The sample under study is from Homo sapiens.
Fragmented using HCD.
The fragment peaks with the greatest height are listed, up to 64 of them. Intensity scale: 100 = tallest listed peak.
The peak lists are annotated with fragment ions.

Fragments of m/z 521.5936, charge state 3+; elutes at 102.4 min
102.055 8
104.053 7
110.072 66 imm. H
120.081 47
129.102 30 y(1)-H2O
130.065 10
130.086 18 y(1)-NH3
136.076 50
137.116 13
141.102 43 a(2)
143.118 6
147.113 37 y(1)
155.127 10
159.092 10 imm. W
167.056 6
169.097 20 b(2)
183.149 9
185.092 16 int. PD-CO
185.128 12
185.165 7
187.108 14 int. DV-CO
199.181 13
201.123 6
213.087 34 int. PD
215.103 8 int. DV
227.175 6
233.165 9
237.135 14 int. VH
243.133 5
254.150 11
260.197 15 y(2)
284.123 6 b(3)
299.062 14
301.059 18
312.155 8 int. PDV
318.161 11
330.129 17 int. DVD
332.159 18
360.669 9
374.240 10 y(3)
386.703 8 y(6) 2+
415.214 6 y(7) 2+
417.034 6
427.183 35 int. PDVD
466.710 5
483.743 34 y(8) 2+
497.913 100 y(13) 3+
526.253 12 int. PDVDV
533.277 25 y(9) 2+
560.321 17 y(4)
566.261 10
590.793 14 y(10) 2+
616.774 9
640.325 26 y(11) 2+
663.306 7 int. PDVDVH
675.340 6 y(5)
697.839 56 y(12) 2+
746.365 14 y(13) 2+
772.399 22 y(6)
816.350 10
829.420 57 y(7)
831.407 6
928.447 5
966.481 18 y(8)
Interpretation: APDVDVHGPDWNLK [0.99]
PTMs: none; Precursor error: +4.1 ppm; From protein: Neuroblast differentiation-associated protein AHNAK (AHNAK, Q09666); Location: 3460-3473; Precursor neutral mass: 1561.759 Da; Residues the ladder does not order: none